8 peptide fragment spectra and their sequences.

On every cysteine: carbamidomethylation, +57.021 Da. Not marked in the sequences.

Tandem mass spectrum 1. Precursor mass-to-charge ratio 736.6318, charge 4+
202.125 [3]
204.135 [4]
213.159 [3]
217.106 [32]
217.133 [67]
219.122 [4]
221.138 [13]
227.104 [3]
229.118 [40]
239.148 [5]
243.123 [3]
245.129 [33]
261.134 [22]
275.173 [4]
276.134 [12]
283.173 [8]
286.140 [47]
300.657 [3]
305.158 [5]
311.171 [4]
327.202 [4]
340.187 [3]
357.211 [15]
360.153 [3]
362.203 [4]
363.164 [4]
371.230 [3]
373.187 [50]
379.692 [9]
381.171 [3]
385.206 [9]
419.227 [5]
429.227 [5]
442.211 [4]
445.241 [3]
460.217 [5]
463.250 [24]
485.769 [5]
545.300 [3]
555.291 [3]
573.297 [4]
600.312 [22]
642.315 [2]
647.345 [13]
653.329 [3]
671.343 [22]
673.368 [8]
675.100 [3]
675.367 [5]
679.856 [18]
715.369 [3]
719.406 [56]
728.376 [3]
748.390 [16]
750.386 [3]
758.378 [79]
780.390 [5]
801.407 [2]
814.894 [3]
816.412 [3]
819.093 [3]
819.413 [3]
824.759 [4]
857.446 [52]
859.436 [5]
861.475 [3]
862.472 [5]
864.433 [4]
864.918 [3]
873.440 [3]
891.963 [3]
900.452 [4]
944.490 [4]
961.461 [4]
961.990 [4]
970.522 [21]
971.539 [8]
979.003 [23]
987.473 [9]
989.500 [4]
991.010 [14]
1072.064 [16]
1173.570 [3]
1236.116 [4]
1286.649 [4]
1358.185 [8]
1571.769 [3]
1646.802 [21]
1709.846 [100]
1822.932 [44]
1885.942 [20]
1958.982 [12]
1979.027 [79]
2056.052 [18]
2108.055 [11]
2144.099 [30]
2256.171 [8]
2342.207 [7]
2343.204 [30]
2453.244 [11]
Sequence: LDPFQSLSVASIERDESVLVSAHTSAGK (prob. 0.99)
What each peak is:
758.378	y8
857.446	y9
373.187	internal PFQ
229.118	b2
2343.204	y23
463.250	y5
979.003	y19 2+
600.312	y6
671.343	y7
970.522	y10
1885.942	y18
2056.052	y20
1072.064	y21 2+
357.211	y11 3+
2453.244	y24-H2O
379.692	y8 2+
1358.185	y26 2+
2256.171	y22
485.769	y10 2+
429.227	y9 2+
460.217	internal PFQS
362.203	y4
1236.116	y24 2+
275.173	y3
363.164	internal FQS
204.135	y2
300.657	y6 2+
873.440	y25 3+
653.329	y7-H2O
371.230	internal LSVA
360.153	internal DPF
445.241	y5-H2O
801.407	b7

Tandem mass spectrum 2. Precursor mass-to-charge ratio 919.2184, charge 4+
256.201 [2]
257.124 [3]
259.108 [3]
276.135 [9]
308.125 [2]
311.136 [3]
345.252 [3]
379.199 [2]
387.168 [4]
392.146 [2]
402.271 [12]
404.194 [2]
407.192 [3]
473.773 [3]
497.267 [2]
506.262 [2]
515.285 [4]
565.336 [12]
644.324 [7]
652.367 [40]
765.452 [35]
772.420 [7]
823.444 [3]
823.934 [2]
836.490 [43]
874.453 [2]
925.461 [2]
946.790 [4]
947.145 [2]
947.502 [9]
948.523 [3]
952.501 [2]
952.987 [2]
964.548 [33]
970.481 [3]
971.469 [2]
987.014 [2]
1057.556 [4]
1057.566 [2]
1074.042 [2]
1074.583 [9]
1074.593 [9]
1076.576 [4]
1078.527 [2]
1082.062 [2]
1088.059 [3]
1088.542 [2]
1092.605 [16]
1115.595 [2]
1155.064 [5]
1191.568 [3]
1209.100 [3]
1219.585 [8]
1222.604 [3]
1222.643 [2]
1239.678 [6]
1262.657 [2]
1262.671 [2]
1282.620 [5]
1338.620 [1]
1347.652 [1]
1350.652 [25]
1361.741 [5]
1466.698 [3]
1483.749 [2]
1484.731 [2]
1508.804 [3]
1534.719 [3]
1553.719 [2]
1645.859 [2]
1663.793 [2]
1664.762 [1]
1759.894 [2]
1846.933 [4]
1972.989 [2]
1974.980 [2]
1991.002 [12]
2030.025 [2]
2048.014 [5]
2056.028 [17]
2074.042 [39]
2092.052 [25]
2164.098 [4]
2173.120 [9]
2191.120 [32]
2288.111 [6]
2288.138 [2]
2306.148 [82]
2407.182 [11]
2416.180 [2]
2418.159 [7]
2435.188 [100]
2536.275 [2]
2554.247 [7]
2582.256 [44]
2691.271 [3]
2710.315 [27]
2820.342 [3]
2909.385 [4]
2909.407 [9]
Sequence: LGSKEEKPVFFVFHGGSGSTVDEFQQAISYGVVK (prob. 0.99)
What each peak is:
2435.188	b23
2306.148	b22
2582.256	b24
836.490	y8
652.367	y6
2074.042	b20-H2O
765.452	y7
964.548	y9
2191.120	b21
2710.315	b25
2092.052	b20
1092.605	y10
402.271	y4
565.336	y5
1991.002	b19
2407.182	a23
2909.407	b27
2173.120	b21-H2O
276.135	internal FQ
1074.593	y10-H2O
2418.159	b23-NH3
772.420	b7
644.324	b6
2554.247	a24
1239.678	y11
1361.741	b12
1282.620	b24-H2O 2+
515.285	b5
1846.933	b17
946.790	b26 3+
1466.698	y13-NH3
407.192	internal SYGV
473.773	y9-H2O 2+
257.124	internal QQ
1508.804	b13
345.252	y3
823.444	b14 2+
2820.342	b26-H2O
1209.100	b23-H2O 2+
970.481	b27 3+
1759.894	b16
2288.138	b22-H2O
404.194	internal FQQ
952.501	b18 2+
1483.749	y13
987.014	b19-H2O 2+
308.125	internal SYG
392.146	internal DEF
1115.595	b10
1645.859	b14
1262.671	b11
1222.643	y11-NH3
1972.989	b19-H2O
497.267	b5-H2O

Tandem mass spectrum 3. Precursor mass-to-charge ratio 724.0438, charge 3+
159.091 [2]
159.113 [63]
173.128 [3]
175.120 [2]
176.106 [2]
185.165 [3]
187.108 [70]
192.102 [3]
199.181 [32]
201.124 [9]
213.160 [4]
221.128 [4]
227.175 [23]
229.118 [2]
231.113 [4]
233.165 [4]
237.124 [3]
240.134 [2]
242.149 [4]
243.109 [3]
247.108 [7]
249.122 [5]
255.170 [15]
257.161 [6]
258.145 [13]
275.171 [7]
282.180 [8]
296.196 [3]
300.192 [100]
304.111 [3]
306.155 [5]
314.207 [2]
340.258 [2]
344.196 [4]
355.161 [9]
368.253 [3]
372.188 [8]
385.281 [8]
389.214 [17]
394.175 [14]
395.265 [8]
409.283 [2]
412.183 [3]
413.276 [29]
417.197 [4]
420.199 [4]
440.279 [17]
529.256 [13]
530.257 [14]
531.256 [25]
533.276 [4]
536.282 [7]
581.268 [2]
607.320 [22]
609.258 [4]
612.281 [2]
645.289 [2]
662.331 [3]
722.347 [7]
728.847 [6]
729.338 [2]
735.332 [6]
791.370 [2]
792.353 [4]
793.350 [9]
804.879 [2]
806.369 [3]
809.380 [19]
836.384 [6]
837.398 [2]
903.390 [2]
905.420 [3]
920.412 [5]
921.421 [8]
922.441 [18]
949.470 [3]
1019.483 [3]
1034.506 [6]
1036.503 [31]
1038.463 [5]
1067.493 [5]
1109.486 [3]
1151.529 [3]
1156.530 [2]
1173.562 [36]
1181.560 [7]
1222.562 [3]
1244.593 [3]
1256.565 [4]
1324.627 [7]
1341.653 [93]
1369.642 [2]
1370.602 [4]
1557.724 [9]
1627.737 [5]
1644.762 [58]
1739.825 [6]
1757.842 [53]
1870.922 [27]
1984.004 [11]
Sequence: SVLLISTDPAHNLSDAFNQK (prob. 0.99)
What each peak is:
300.192	b3
1341.653	y12
187.108	b2
159.113	a2
1644.762	y15
1757.842	y16
1173.562	y10
199.181	internal LL-CO
1036.503	y9
413.276	b4
1870.922	y17
227.175	internal LL
607.320	y5
809.380	y7
389.214	y3
258.145	y2-NH3
1984.004	y18
201.124	internal IS
1557.724	y14
282.180	b3-H2O
385.281	a4
395.265	b4-H2O
372.188	y3-NH3
536.282	y4
275.171	y2
722.347	y6
1324.627	y12-NH3
257.161	y2-H2O
1739.825	y16-H2O
728.847	y13 2+
1627.737	y15-NH3
306.155	internal PAH
417.197	internal ISTD
213.160	internal VL
792.353	y7-NH3
420.199	internal PAHN
173.128	internal IS-CO
243.109	internal NQ
296.196	internal LIS-H2O
662.331	y12-H2O 2+
1019.483	y9-NH3
185.165	internal VL-CO
1244.593	y11
304.111	internal STD
314.207	internal LIS
340.258	internal LLI
791.370	y7-H2O
1156.530	y10-NH3

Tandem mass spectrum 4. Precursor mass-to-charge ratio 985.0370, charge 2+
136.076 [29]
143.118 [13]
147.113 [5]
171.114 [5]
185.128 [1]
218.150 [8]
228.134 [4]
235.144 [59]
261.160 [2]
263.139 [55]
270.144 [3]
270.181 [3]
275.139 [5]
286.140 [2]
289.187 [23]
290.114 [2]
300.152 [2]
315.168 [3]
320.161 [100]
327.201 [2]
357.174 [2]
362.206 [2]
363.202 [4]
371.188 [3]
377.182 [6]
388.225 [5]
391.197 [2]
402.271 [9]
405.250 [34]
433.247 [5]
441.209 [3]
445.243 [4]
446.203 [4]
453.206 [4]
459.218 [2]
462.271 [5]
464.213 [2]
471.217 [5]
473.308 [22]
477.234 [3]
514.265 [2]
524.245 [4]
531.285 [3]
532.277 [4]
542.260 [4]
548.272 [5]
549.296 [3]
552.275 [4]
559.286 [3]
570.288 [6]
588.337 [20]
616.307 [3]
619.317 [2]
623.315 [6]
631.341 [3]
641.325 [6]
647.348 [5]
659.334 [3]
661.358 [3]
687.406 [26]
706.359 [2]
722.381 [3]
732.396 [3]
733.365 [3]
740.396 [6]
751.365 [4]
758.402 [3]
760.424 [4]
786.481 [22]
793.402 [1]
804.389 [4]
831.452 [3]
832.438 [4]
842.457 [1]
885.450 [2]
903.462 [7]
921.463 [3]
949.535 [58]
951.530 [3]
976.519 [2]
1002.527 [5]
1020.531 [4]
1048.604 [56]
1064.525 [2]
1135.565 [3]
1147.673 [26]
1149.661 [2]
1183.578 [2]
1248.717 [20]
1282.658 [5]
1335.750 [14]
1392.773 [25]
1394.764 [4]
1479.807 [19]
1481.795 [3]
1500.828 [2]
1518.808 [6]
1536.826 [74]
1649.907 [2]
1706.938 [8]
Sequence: YVGIGSGSTVVYVVDAIAAK (prob. 0.99)
What each peak is:
320.161	b3
1536.826	y16
235.144	a2
949.535	y9
1048.604	y10
263.139	b2
405.250	a4
136.076	imm Y
1147.673	y11
687.406	y7
1392.773	y14
289.187	y3
473.308	y5
1248.717	y12
588.337	y6
1479.807	y15
1335.750	y13
143.118	internal GI-CO
402.271	y4
218.150	y2
1706.938	y18
903.462	b10-H2O
1518.808	y16-H2O
171.114	internal GI
147.113	y1
1002.527	b11-H2O
1282.658	b13
433.247	b4
228.134	internal GIG
804.389	b9-H2O
1020.531	b11
270.181	internal VGI
921.463	b10
477.234	internal YVVD
559.286	b6-H2O
616.307	b7-H2O
315.168	internal GIGS
362.206	internal VVY
1649.907	y17
976.519	prec-NH3 2+
327.201	internal VGIG
286.140	internal VDA
185.128	internal AI

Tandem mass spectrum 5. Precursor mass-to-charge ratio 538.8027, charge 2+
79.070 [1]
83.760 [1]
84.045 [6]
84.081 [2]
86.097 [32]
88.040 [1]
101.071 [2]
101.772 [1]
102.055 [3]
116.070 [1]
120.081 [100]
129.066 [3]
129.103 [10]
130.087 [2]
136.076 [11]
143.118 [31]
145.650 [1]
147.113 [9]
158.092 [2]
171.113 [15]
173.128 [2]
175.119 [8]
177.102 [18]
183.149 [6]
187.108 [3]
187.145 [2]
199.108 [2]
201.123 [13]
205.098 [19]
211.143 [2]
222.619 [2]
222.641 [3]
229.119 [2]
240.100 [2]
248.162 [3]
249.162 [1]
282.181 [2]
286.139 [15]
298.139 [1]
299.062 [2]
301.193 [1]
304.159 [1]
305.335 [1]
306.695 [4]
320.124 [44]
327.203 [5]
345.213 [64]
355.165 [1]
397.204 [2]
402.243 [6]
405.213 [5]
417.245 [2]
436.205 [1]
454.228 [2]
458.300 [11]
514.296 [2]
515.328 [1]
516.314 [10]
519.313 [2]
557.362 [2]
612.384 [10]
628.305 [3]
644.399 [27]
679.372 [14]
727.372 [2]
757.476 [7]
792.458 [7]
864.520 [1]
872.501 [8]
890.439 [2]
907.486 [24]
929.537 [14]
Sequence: FGDLSVLPTK (prob. 0.99)
What each peak is:
120.081	imm F
345.213	y3
320.124	b3
86.097	imm L/I
644.399	y6
205.098	b2
177.102	a2
286.139	internal GDL
171.113	internal PT-CO
929.537	y9
201.123	internal LS
458.300	y4
129.103	y1-H2O
147.113	y1
872.501	y8
757.476	y7
183.149	internal LP-CO
327.203	y3-H2O
248.162	y2
187.108	internal SV
173.128	internal LS-CO
199.108	internal PT
130.087	y1-NH3
557.362	y5
211.143	internal LP
84.081	imm K-NH3
229.119	internal DL
88.040	imm D

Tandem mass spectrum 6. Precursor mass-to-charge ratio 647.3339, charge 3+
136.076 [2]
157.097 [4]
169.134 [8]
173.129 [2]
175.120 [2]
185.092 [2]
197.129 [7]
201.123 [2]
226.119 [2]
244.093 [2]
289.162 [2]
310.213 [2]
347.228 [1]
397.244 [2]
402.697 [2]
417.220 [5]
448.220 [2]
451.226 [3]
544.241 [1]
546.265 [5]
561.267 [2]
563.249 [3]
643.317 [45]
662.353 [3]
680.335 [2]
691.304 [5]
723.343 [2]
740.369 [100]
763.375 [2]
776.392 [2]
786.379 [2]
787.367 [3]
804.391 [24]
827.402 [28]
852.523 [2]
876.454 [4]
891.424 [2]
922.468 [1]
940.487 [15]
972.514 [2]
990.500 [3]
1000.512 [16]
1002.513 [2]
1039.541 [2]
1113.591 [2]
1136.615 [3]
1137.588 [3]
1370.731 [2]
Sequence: DKGFDQLPVLSPPEQGGR (prob. 0.99)
What each peak is:
740.369	y7
643.317	y6
827.402	y8
804.391	b7
1000.512	b9
940.487	y9
169.134	internal PV-CO
197.129	internal PV
691.304	b6
417.220	y4
546.265	y5
157.097	internal SP-CO
787.367	b7-NH3
1136.615	y11
451.226	b8 2+
563.249	b5
175.120	y1
723.343	y7-NH3
1039.541	y10
244.093	internal DQ
310.213	internal LPV
397.244	internal PVLS
226.119	b2-H2O
185.092	internal SP
201.123	internal LS
972.514	a9
776.392	a7
1113.591	b10
402.697	b7 2+
289.162	y3
786.379	b7-H2O
448.220	b4
173.129	internal LS-CO
922.468	y9-H2O

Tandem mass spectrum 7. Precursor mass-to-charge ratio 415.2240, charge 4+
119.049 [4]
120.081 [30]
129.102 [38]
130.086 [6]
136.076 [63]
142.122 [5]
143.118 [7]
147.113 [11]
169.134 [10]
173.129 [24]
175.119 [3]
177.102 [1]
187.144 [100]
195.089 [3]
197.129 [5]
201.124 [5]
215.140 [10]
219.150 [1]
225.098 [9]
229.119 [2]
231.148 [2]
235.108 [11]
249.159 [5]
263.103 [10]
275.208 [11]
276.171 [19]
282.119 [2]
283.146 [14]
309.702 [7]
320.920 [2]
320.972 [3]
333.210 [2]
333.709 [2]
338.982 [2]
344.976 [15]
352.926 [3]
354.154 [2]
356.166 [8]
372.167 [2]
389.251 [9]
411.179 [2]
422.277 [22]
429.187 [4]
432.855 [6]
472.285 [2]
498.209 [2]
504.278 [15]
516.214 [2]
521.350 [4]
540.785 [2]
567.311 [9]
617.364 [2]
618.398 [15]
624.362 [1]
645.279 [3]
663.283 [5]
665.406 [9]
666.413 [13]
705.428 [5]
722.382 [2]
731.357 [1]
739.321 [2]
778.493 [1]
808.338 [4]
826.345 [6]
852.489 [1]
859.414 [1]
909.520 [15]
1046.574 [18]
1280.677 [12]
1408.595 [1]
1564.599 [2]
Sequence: TLYFSHGFSPVFKK (prob. 0.99)
What each peak is:
187.144	a2
136.076	imm Y
129.102	y1-H2O
120.081	imm F
422.277	y3
276.171	internal FK
1046.574	y9
618.398	y5
909.520	y8
1280.677	y11
235.108	internal FS
275.208	y2
147.113	y1
215.140	b2
225.098	internal SH
567.311	y10 2+
309.702	y5 2+
130.086	y1-NH3
197.129	b2-H2O
705.428	y6
429.187	internal FSHG
521.350	y4
195.089	internal HG
372.167	internal FSH
282.119	internal SHG
354.154	internal FSH-H2O
722.382	y12 2+
852.489	y7
731.357	b6-H2O

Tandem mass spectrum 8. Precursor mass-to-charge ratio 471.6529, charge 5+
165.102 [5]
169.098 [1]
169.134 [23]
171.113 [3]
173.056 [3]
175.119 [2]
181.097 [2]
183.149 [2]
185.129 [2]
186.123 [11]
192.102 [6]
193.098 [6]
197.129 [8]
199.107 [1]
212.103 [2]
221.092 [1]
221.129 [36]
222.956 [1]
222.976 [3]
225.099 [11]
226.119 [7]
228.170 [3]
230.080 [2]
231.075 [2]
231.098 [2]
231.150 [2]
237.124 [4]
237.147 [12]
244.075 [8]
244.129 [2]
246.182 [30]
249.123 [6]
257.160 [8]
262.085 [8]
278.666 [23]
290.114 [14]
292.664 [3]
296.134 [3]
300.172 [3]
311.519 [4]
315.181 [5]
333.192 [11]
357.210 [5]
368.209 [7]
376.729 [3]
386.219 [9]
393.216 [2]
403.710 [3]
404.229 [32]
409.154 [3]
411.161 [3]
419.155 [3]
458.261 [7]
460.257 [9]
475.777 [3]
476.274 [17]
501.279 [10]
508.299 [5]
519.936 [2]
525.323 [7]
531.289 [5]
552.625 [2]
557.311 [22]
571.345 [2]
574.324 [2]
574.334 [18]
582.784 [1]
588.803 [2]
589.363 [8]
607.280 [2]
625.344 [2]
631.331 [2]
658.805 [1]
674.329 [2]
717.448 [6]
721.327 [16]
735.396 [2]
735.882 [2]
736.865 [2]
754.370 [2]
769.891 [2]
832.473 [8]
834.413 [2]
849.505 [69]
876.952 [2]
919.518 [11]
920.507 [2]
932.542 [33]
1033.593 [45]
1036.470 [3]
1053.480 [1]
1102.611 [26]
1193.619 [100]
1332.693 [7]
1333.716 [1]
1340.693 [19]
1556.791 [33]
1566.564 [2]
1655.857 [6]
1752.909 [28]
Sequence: AGKFPTPVSHADNLSDKITEVK (prob. 0.99)
What each peak is:
1556.791	y14
404.229	b4
246.182	y2
1752.909	y16
476.274	y4
333.192	internal GKF
919.518	y8
501.279	b5
460.257	y8 2+
386.219	b4-H2O
589.363	y5
832.473	y7
257.160	b3
1332.693	y12
458.261	y4-H2O
717.448	y6
1655.857	y15
357.210	y3-H2O
296.134	internal SHA
411.161	internal SHAD
292.664	b6-H2O 2+
228.170	y2-H2O
631.331	y11 2+
571.345	y5-H2O
735.396	y13 2+
607.280	internal PVSHAD
552.625	y15 3+
769.891	y14-H2O 2+
876.952	y16 2+

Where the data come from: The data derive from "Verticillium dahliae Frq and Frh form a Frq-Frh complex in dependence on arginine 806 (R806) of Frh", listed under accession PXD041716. The sample was sourced from Verticillium dahliae JR2. The study tests whether the clock proteins Frq and Frh of the plant pathogenic fungus Verticillium dahliae form a complex, and whether this depends on arginine 806 of Frh. GFP pull-downs from strains expressing Frh-GFP or Frh(R806H)-GFP were compared with a wild-type control carrying free GFP, in three biological replicates. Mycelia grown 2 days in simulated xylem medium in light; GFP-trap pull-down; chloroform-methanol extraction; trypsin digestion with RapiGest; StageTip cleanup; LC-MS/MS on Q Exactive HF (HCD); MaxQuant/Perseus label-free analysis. The protease here was trypsin. Source instrument: Q Exactive HF. These are deconvoluted peaks, so an ion of higher charge, the precursor included, can appear at its 1+ m/z.